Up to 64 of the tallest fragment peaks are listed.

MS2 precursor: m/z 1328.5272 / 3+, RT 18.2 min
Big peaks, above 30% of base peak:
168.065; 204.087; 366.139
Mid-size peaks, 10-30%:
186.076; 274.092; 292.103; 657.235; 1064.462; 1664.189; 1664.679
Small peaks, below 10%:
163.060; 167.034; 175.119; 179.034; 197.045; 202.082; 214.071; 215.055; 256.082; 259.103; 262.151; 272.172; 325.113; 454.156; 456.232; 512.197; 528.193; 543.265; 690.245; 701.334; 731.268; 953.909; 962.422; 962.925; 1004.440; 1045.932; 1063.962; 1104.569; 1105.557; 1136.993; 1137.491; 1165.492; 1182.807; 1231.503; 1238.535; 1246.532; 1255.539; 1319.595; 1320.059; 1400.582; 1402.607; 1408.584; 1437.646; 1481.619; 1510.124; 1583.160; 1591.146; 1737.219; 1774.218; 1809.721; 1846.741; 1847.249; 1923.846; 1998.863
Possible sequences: {"NSGLYTC[+57.0215]QAN[+2059.7349]NSASGHSR": "90%"}
Monoisotopic mass: 3982.5639 Da | Error: -1.0 ppm | Cleavages seen: 7 of 17 | Order taken from the database: N1-S2, L4-N11, S12-A13, G15-H16
Fragment matches: 204.09 -> HexNAc oxonium | 366.14 -> HexHexNAc oxonium | 168.07 -> HexNAc-2H2O oxonium | 186.08 -> HexNAc-H2O oxonium | 274.09 -> NeuAc-H2O oxonium | 657.24 -> HexHexNAcNeuAc oxonium | 1064.46 -> Y1 2+ iso1 | 292.10 -> NeuAc oxonium | 1063.96 -> Y1 2+ | 528.19 -> Hex2HexNAc oxonium | 512.20 -> HexHexNAcFuc oxonium | 1137.49 -> Y1+Fuc 2+ iso1 | 1246.53 -> Y3 2+ | 1136.99 -> Y1+Fuc 2+ | 1165.49 -> Y2 2+ | 701.33 -> y7 | 202.08 -> b2 | 962.93 -> Y0 2+ iso1 | 1408.58 -> Y5 2+ | 1923.85 -> Y0 | 175.12 -> y1 | 543.27 -> y5 | 259.10 -> b3 | 962.42 -> Y0 2+ | 262.15 -> y2 | 1238.54 -> Y2+Fuc 2+ | 456.23 -> y4

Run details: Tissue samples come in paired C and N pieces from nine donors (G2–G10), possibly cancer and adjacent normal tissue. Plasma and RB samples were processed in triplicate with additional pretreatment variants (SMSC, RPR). The peptides come from proteins digested with trypsin. Fragmentation technique: HCD.